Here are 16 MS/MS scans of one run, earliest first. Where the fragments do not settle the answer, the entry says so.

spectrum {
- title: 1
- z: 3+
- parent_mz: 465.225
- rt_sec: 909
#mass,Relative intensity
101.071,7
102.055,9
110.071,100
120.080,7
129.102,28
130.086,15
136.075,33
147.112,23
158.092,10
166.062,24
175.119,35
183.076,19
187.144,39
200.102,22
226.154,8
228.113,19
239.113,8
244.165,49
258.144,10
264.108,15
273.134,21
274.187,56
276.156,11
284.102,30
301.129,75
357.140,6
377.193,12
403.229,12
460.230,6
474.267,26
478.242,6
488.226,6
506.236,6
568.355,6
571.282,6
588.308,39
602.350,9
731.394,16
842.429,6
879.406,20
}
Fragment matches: 175.119 y(1) +R, 274.187 y(2) +V, 403.229 y(3) +E, 474.267 y(4) +A, 588.308 y(5) +N, 879.406 y(8) +N[Ammonia-loss]GH, 301.129 b(2) +YH, 158.092 y(1)-17, 571.282 y(5)-17, 273.134 a(2), 239.113 internal HT, 102.055 imm(E), 110.071 imm(H), 136.075 imm(Y)
What it could be:
1) YHTIN[Ammonia-loss]GHNAEVR: 0.70
2) none of these: 0.30
Observed mass: 1392.653 Da

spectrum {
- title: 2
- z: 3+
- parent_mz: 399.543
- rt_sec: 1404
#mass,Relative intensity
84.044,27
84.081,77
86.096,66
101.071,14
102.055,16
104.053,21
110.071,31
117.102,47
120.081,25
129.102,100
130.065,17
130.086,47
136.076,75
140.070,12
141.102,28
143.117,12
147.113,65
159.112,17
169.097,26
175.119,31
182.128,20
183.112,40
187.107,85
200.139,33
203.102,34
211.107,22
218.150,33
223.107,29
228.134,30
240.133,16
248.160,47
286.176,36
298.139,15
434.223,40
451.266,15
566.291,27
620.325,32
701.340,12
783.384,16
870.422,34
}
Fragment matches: 147.113 y(1) +K, 248.160 y(2) +T, 434.223 y(4) +GE, 620.325 y(5) +K[Carboxymethyl], 783.384 y(6) +Y, 870.422 y(7) +S, 228.134 b(2) +VQ, 129.102 y(1)-18, 130.086 y(1)-17, 211.107 b(2)-17, 200.139 a(2), 84.044 imm(E-18), 84.081 imm(K-17), 101.071 imm(Q), 102.055 imm(E), 136.076 imm(Y)
What it could be:
1) VQVSYK[Carboxymethyl]GETK: 0.75
2) none of these: 0.25
Observed mass: 1195.607 Da

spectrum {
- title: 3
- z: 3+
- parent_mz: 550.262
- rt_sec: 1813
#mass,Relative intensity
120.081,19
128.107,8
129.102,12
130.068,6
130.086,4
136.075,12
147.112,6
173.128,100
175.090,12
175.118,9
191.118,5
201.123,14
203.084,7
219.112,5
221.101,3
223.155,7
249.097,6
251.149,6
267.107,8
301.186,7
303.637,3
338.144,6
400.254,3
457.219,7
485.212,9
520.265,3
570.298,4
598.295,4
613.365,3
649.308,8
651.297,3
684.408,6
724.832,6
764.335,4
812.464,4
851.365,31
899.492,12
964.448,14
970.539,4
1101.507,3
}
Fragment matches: 175.118 y(1) +R, 520.265 y(3) +C[Carbamidomethyl]K[Carbamidomethyl], 649.308 y(4) +E, 764.335 y(5) +D, 851.365 y(6) +S, 964.448 y(7) +I, 1101.507 y(8) +H, 651.297 y(10)(2+) +AE, 724.832 y(11)(2+) +F, 201.123 b(2) +TV, 173.128 a(2), 191.118 internal FA-28, 219.112 internal FA, 223.155 internal HI-28, 249.097 internal EH-18, 251.149 internal HI, 267.107 internal EH, 338.144 internal AEH, 485.212 internal FAEH, 120.081 imm(F)
What it could be:
1) TVFAEHISDEC[Carbamidomethyl]K[Carbamidomethyl]R: 0.75
2) none of these: 0.25
Observed mass: 1647.764 Da

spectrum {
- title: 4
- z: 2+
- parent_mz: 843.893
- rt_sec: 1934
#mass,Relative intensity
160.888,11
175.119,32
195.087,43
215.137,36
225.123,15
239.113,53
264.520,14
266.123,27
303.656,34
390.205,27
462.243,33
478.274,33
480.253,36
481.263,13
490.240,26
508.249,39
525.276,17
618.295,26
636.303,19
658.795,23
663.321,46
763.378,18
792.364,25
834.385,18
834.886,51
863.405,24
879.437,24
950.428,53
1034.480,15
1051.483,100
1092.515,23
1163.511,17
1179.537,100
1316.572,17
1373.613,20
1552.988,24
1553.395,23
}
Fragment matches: 175.119 y(1) +R, 390.205 y(4) +GTG, 663.321 y(6) +SW, 792.364 y(7) +E, 863.405 y(8) +A, 950.428 y(9) +S, 1051.483 y(10) +T, 1179.537 y(11) +Q, 1316.572 y(12) +H, 658.795 y(12)(2+), 1373.613 y(13) +G, 508.249 b(5), 636.303 b(6) +Q, 225.123 b(2)-18, 490.240 b(5)-18, 618.295 b(6)-18, 215.137 a(2), 480.253 a(5), 834.886 precursor-18(2+), 195.087 internal GH, 266.123 internal HQ
What it could be:
1) ELAGHQTSAESWGTGR: 0.99
Formula: C70H107N23O26 | Bond coverage: 10 of 15 | Species: Homo sapiens | Observed mass: 1685.771 Da | Peptide ends: one end was not made by the enzyme

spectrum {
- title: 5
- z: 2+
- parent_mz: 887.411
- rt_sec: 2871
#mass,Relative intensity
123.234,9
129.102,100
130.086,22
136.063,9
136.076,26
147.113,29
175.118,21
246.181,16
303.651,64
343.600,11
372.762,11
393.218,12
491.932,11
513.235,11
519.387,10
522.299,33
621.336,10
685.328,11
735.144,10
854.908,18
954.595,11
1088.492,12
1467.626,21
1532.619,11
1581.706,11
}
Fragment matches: 147.113 y(1) +K, 246.181 y(2) +V, 393.218 y(3) +M[Oxidation], 685.328 y(5) +YE, 1088.492 b(9), 129.102 y(1)-18, 130.086 y(1)-17, 1467.626 y(12)-64, 854.908 precursor-64(2+), 136.076 imm(Y)
What it could be:
1) KLEEEEQAMYEM[Oxidation]VK picked at isotope +1: 0.85
2) none of these: 0.15
Formula: C75H121N17O28S2 | Bond coverage: 4 of 13 | Species: Homo sapiens | Observed mass: 1772.807 Da (M+1 peak)

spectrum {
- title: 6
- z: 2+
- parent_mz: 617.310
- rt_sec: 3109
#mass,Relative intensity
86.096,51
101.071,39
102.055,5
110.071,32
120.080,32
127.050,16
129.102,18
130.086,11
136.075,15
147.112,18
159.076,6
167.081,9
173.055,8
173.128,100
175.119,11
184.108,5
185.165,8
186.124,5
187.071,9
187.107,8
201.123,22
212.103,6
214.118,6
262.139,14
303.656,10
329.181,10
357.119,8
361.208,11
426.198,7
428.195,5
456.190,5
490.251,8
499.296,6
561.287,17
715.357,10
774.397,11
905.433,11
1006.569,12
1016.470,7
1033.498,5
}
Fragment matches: 147.112 y(1) +K, 262.139 y(2) +D, 361.208 y(3) +V, 490.251 y(4) +E, 561.287 y(5) +A, 774.397 y(7) +NV, 905.433 y(8) +M, 1033.498 y(9) +Q, 201.123 b(2) +SI, 329.181 b(3) +Q, 129.102 y(1)-18, 130.086 y(1)-17, 1016.470 y(9)-17, 173.128 a(2), 186.124 internal NV-28, 214.118 internal NV, 86.096 imm(L/I), 101.071 imm(Q), 102.055 imm(E)
What it could be:
1) SIQMNVAEVDK: 0.99
Formula: C51H88N14O19S | Bond coverage: 8 of 10 | Species: Homo sapiens | Observed mass: 1232.605 Da | Peptide ends: one end was not made by the enzyme

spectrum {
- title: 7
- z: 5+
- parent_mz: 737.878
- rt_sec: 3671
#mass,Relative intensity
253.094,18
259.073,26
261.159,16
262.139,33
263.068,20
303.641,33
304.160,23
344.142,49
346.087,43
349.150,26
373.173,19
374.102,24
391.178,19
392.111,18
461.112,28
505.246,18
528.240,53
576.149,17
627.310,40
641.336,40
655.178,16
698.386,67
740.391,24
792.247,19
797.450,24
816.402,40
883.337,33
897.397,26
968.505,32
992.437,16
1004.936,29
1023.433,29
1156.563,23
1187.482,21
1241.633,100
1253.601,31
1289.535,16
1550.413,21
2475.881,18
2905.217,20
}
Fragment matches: 262.139 y(2) +DK, 391.178 y(3) +E, 528.240 y(4) +H, 641.336 y(5) +L, 740.391 y(6) +V, 968.505 y(8) +EV, 1156.563 y(10) +GM, 1253.601 y(11) +P, 627.310 y(11)(2+), 1187.482 y(21)(2+), 344.142 b(3) +DLD, 373.173 y(3)-18, 346.087 internal DDD, 374.102 internal DEM[Oxidation]-18, 392.111 internal DEM[Oxidation], 461.112 internal DDDD
What it could be:
1) DLDEM[Oxidation]DDDDDDDDVGDHDDDHPGMEVVLHEDK picked at isotope +2: 0.90
Formula: C145H211N39O70S2 | Bond coverage: 10 of 31 | Species: Homo sapiens | Observed mass: 3684.354 Da (M+2 peak)

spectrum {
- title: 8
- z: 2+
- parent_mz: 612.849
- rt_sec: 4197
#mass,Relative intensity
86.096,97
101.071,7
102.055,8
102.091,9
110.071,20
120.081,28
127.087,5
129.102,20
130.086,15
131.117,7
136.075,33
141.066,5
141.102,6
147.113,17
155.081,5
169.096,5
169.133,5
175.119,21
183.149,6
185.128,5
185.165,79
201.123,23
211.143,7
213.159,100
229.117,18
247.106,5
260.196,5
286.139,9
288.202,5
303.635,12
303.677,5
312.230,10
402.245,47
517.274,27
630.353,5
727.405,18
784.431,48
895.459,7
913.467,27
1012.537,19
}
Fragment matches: 175.119 y(1) +R, 288.202 y(2) +L, 402.245 y(3) +N, 517.274 y(4) +N[Deamidated], 630.353 y(5) +L, 727.405 y(6) +P, 784.431 y(7) +G, 913.467 y(8) +E, 1012.537 y(9) +V, 213.159 b(2) +VL, 312.230 b(3) +V, 895.459 y(8)-18, 185.165 a(2), 127.087 internal GP-28, 155.081 internal GP, 183.149 internal PL-28, 201.123 internal VE-28, 211.143 internal PL, 229.117 internal VE, 286.139 internal VEG, 86.096 imm(L/I), 102.055 imm(E)
What it could be:
1) VLVEGPLN[Deamidated]NLR: 0.95
2) VLVEGPLNN[Deamidated]LR: 0.05
The doubt is over which residue is modified.
Formula: C54H93N15O17 | Bond coverage: 9 of 10 | Species: Homo sapiens | Observed mass: 1223.683 Da

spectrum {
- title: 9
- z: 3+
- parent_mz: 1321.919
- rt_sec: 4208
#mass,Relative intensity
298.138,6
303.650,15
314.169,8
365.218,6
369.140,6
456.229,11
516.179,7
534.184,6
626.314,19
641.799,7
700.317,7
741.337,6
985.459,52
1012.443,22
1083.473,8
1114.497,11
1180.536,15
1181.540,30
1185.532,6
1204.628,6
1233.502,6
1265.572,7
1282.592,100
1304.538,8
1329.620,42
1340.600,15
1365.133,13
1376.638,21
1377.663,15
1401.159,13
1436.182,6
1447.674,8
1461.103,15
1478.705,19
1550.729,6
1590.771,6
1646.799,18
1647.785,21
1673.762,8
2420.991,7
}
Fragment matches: 626.314 y(5), 741.337 y(6) +D, 985.459 y(8) +PF, 1114.497 y(9) +E, 1185.532 y(10) +A, 1282.592 y(11) +P, 641.799 y(11)(2+), 1478.705 y(13) +PV, 1646.799 y(15) +PA, 1401.159 y(27)(2+), 314.169 b(3) +LEA, 700.317 b(7), 1233.502 b(12), 1304.538 b(13) +A, 1265.572 y(11)-17, 298.138 internal EPA, 365.218 internal PAPV
What it could be:
1) LEAEGEAM[Oxidation]EDAAAPGDDRGGTQEPAPVPAEPFDNTTYK picked at isotope +1: 0.90
Formula: C167H252N44O66S | Bond coverage: 13 of 37 | Species: Homo sapiens | Observed mass: 3962.735 Da (M+1 peak)

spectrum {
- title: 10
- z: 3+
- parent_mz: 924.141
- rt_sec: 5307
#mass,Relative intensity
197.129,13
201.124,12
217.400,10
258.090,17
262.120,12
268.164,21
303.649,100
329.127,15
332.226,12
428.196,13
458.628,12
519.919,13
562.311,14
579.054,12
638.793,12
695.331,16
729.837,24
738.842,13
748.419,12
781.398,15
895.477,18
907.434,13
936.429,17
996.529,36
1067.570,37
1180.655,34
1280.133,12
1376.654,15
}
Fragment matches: 332.226 y(3) +GKK, 562.311 y(5) +TE, 748.419 y(7) +SV, 895.477 y(8) +F, 996.529 y(9) +T, 1067.570 y(10) +A, 1180.655 y(11) +L, 1280.133 y(24)(2+), 936.429 b(8), 695.331 b(13)(2+), 738.842 b(14)(2+) +S, 729.837 b(14)-18(2+), 197.129 internal PV, 201.124 internal SI, 258.090 internal PC[Carbamidomethyl], 329.127 internal PC[Carbamidomethyl]A, 428.196 internal PC[Carbamidomethyl]AV
What it could be:
1) LPC[Carbamidomethyl]AVEEHPVGEASILATFSVTEGKK picked at isotope +1: 0.90
Formula: C122H197N31O40S | Bond coverage: 11 of 25 | Species: Homo sapiens | Observed mass: 2769.401 Da (M+1 peak)

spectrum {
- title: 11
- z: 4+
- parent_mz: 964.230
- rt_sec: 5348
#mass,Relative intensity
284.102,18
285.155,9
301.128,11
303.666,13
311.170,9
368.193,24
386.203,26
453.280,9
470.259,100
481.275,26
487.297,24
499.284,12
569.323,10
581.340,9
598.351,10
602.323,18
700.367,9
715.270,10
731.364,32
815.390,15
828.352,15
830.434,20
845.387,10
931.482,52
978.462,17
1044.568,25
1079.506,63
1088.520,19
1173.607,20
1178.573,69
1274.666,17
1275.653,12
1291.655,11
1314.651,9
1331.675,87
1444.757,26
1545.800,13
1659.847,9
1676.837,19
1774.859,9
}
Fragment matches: 487.297 y(4), 602.323 y(5) +D, 731.364 y(6) +E, 830.434 y(7) +V, 931.482 y(8) +T, 1044.568 y(9) +I, 1173.607 y(10) +E, 1331.675 y(12) +GT, 1444.757 y(13) +L, 1545.800 y(14) +T, 1659.847 y(15) +N, 1774.859 y(16) +D, 1088.520 y(19)(2+) +WNT, 1314.651 y(12)-17, 301.128 internal WN, 386.203 internal NTLG
What it could be:
1) YRWTEYGLTFTEKWNTDNTLGTEITVEDQLAR picked at isotope +3: 0.85
2) none of these: 0.15
Formula: C172H256N44O57 | Bond coverage: 13 of 31 | Species: Homo sapiens | Observed mass: 3852.891 Da (M+3 peak)

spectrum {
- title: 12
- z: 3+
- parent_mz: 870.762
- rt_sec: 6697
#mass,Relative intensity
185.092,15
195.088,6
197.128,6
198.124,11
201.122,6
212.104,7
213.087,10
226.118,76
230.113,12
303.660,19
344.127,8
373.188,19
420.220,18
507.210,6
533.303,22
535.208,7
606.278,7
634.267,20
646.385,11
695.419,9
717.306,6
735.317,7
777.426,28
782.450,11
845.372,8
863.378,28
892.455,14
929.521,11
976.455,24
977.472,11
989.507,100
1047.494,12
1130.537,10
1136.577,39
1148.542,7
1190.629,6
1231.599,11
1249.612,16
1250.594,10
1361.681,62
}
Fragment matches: 420.220 y(4), 533.303 y(5) +L, 646.385 y(6) +I, 777.426 y(7) +M, 892.455 y(8) +D, 989.507 y(9) +P, 1136.577 y(10) +F, 1361.681 y(12) +PQ, 195.088 b(2) +GH, 535.208 b(5) +N[Ammonia-loss]GW, 634.267 b(6) +V, 735.317 b(7) +T, 863.378 b(8) +Q, 976.455 b(9) +I, 1047.494 b(10) +A, 1148.542 b(11) +T, 1249.612 b(12) +T, 717.306 b(7)-18, 845.372 b(8)-18, 1130.537 b(11)-18, 1231.599 b(12)-18, 507.210 a(5), 606.278 a(6), 185.092 internal PD-28, 198.124 internal PQ-28, 201.122 internal VT, 212.104 internal TQ-18, 213.087 internal PD, 226.118 internal PQ, 230.113 internal TQ, 344.127 internal PDM, 373.188 internal PQF
What it could be:
1) GHN[Ammonia-loss]GWVTQIATTPQFPDMILSASR: 0.70
2) none of these: 0.30
Observed mass: 2609.264 Da

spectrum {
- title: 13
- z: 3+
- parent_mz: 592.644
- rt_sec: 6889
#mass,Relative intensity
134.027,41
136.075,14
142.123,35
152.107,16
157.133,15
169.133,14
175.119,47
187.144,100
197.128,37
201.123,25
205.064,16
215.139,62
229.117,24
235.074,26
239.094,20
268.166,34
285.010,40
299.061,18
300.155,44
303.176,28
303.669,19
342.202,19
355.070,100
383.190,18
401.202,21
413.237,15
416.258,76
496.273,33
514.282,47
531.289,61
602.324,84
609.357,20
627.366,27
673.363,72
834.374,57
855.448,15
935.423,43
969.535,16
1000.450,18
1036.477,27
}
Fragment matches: no assignments
What it could be: no reliable match
Observed mass: 1774.910 Da

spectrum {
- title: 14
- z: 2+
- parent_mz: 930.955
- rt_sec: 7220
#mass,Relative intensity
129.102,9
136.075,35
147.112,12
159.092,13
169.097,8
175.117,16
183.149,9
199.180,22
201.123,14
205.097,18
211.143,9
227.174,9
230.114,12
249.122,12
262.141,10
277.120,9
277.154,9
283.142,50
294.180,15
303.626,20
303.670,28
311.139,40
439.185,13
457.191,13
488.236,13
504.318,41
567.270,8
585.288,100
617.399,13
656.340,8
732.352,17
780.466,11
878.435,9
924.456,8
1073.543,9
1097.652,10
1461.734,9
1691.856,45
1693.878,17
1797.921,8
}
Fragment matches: 147.112 y(1) +K, 262.141 y(2) +D, 488.236 y(4) +PE, 585.288 y(5) +P, 732.352 y(6) +F, 1073.543 y(9) +VEI, 311.139 b(2) +YF, 129.102 y(1)-18, 567.270 y(5)-18, 283.142 a(2), 201.123 internal VT, 249.122 internal TF, 277.120 internal FE, 439.185 internal PPED, 136.075 imm(Y)
What it could be:
1) YFVTFEVEIFPPEDK picked at isotope +1: 0.99
Formula: C91H126N16O26 | Bond coverage: 7 of 14 | Species: Homo sapiens | Observed mass: 1859.895 Da (M+1 peak)

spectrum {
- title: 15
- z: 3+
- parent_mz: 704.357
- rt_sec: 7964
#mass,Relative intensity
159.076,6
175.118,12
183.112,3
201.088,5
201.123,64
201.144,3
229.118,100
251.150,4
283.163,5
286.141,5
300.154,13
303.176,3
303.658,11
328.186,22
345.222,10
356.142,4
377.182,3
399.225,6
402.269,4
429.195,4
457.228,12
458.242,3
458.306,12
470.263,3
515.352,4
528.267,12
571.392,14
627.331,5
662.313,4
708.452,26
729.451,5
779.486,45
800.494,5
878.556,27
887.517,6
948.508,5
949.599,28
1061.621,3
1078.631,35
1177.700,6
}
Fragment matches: 402.269 y(4), 515.352 y(5) +L, 729.451 y(7) +DV, 800.494 y(8) +A, 887.517 y(9) +S, 286.141 b(3) +N[Deamidated]AV, 662.313 b(6) +TQF, 201.123 y(2)-17, 159.076 a(2)
What it could be:
1) N[Deamidated]AVTQFVSSMSASADVLALAK: 0.80
2) none of these: 0.20
Observed mass: 2110.049 Da

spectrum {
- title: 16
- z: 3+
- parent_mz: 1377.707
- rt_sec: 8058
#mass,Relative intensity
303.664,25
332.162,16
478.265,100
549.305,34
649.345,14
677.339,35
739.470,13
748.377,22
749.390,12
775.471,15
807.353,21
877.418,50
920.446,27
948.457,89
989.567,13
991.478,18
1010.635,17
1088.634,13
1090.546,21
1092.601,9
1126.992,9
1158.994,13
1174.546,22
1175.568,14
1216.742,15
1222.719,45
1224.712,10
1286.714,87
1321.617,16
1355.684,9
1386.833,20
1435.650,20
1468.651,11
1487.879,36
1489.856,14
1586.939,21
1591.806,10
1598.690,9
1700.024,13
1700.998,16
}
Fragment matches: 478.265 y(4), 549.305 y(5) +A, 775.471 y(7) +LL, 989.567 y(9) +VD, 1088.634 y(10) +V, 1216.742 y(11) +K, 1386.833 y(13) +GI, 1487.879 y(14) +T, 1586.939 y(15) +V, 1700.024 y(16) +L, 677.339 b(6)-18, 748.377 b(7)-18, 877.418 b(8)-18, 948.457 b(9)-18, 1174.546 b(11)-18, 1321.617 b(12)-18, 332.162 internal APY
What it could be:
1) Q[Deamidated]FAPIHAEAPEFMEM[Oxidation]SVEQEILVTGIKVVDLLAPYAK: 0.35
2) QFAPIHAEAPEFM[Oxidation]EMSVEQEILVTGIKVVDLLAPYAK picked at isotope +1: 0.30
3) QFAPIHAEAPEFMEM[Oxidation]SVEQEILVTGIKVVDLLAPYAK picked at isotope +1: 0.25
4) none of these: 0.10
Species: Homo sapiens | Observed mass: 4130.099 Da

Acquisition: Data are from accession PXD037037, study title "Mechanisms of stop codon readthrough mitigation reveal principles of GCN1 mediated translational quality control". The study's record names Caenorhabditis elegans and Homo sapiens. The digestion used trypsin. Precursors were fragmented using HCD; instrument: Q Exactive HF.